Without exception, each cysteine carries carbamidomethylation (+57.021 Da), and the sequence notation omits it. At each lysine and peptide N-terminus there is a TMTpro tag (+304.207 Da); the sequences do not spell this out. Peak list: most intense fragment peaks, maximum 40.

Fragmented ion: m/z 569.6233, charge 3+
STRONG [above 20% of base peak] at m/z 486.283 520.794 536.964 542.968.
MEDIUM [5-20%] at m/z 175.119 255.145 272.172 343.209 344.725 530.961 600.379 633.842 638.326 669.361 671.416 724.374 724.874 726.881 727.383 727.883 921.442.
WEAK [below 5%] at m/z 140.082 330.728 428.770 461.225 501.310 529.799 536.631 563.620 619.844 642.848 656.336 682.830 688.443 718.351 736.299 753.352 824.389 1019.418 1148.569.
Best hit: RGVAPADS[Phospho]PEAPR (confidence 99%)
Mods: phosphorylation on S8
Chemical formula: C63[13C]7H117N20[15N]2O25P
Calculated mass: 1705.8473 Da
Precursor error: +0.4 ppm
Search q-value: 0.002
Protein match: Ankyrin repeat and IBR domain-containing protein 1 (ANKIB1, Q9P2G1)
Organism: Homo sapiens
Order taken from the database: R1-A4, P5-A6, S8-E10
Peaks accounted for: 175.119 -> y1, 255.145 -> y2-NH3, 272.172 -> y2, 343.209 -> y3, 344.725 -> b4++, 428.770 -> b6++, 461.225 -> y9-H3PO4++, 486.283 -> b7++, 501.310 -> b2-NH3, 520.794 -> b8-H3PO4++, 536.964 -> parent-H3PO4+++, 563.620 -> parent-H2O+++, 600.379 -> b3-NH3, 633.842 -> b10-H3PO4++, 638.326 -> y6-H3PO4, 669.361 -> b11-H3PO4++, 671.416 -> b4-NH3, 682.830 -> b10++, 688.443 -> b4, 718.351 -> b11++, 736.299 -> y6, 753.352 -> y7-H3PO4, 824.389 -> y8-H3PO4, 921.442 -> y9-H3PO4, 1019.418 -> y9, 1148.569 -> y12-H3PO4

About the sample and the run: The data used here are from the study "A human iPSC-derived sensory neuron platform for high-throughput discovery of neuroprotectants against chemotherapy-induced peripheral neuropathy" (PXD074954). Sample from Homo sapiens. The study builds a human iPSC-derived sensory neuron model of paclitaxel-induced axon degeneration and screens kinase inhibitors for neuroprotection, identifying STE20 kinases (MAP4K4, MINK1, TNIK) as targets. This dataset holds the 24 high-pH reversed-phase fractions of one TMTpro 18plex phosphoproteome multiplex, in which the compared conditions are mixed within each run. SDS lysis, reduction/alkylation, methanol/chloroform precipitation, Lys-C/trypsin digestion, Fe-NTA phosphopeptide enrichment, TMTpro 18plex labelling, high-pH reversed-phase fractionation into 24 fractions, LC-MS/MS on Orbitrap Ascend. Experimental condition: run type: fraction series; extract: Fe-NTA phosphopeptide enrichment; fraction: 21. Cleavage enzyme: trypsin. MS/MS on Orbitrap Ascend, fragmentation by HCD.